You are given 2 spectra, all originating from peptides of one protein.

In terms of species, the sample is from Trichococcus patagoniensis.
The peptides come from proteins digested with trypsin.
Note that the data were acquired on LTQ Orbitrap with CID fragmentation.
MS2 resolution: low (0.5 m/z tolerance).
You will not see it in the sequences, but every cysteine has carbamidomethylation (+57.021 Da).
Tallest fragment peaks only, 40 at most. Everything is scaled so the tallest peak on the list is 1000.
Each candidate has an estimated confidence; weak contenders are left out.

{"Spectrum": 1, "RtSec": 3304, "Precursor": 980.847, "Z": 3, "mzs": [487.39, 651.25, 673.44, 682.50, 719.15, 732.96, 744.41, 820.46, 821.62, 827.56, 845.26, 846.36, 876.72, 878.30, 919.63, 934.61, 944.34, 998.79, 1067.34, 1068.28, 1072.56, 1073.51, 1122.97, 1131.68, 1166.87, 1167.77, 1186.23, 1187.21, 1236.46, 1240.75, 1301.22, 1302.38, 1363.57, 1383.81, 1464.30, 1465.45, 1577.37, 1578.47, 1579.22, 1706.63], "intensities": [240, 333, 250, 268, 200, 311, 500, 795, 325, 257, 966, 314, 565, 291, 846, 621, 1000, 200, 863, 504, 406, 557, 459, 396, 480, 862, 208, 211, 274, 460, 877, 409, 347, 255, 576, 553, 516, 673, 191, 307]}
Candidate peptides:
1. ALEFFAQHELDYIQYQVTAADKALR - confident, 99%
Identified fragments:
m/z 487.39: y4 or y13-NH3^3
m/z 651.25: b11^2
m/z 673.44: y6 or y12-H2O^2
m/z 682.50: y12^2
m/z 732.96: b12^2
m/z 744.41: y7
m/z 820.46: y14^2
m/z 827.56: y21^3
m/z 845.26: y8
m/z 846.36: y8 isotope
m/z 876.72: y22^3
m/z 878.30: y15^2
m/z 919.63: y23^3
m/z 934.61: y16^2 or b15^2
m/z 944.34: y9 or b8
m/z 998.79: b16^2 or y17^2
m/z 1067.34: y18^2
m/z 1072.56: y10
m/z 1073.51: b9
m/z 1131.68: y19^2
m/z 1166.87: y20^2
m/z 1186.23: b10
m/z 1240.75: y21^2
m/z 1363.57: y12
m/z 1383.81: b24^2

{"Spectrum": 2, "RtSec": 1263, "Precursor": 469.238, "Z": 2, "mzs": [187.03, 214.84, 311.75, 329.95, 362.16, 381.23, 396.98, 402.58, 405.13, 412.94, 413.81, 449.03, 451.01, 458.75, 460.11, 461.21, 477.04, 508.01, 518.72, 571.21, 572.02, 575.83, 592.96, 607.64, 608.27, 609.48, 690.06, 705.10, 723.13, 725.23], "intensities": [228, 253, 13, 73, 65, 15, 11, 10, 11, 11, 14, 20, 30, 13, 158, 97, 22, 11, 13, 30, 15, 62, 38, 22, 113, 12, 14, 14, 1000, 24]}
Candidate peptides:
1. DVDFVNTK - confident, 99%
Identified fragments:
m/z 187.03: a2
m/z 214.84: b2
m/z 329.95: b3
m/z 460.11: parent-H2O^2
m/z 477.04: b4
m/z 608.27: y5
m/z 723.13: y6

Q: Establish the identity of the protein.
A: Glucose-6-phosphate isomerase (pgi, A0A2T5IJ61).

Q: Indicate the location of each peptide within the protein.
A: ALEFFAQHELDYIQYQVTAADKALR (11-35), DVDFVNTK (357-364).

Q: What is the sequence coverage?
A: 33/448 residues (7%).